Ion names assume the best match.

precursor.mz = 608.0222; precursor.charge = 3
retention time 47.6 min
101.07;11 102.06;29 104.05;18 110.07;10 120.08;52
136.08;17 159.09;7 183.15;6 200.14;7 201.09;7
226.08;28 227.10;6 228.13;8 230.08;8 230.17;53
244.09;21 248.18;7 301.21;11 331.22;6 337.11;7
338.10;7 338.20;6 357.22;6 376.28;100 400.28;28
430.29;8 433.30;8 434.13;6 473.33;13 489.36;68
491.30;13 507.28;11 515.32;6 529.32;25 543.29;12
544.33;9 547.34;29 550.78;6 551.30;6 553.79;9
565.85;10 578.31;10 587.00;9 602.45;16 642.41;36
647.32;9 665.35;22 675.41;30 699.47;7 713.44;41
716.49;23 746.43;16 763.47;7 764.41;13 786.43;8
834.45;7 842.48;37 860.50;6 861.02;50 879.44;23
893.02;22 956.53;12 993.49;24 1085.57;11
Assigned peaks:
376.28 → y1
489.36 → y2
230.17 → whole tag
120.08 → imm(F)
993.49 → b7
879.44 → b6
716.49 → y4
665.35 → b4
602.45 → y3
764.41 → b5
578.31 → b3
Peptide call: (+229.16)-NFSSVDNLNLLK(+229.16) [0.99]
PTMs: a TMT 6/10/11-plex tag on the N-terminus and a TMT 6/10/11-plex tag on K12; Formula: C76[13C]8H138N18[15N]2O24; Bond coverage: 9 of 11; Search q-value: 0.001; Stretches of unproven order: N1-S3

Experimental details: The sample analysed here came from Rattus norvegicus. Conditions of this sample: material: adenohypophysis; multiplexed conditions: negative control and GnRH (gonadorelin) treated. Protein cleavage by trypsin. The instrument in this experiment was Q Exactive HF; ions were fragmented by HCD.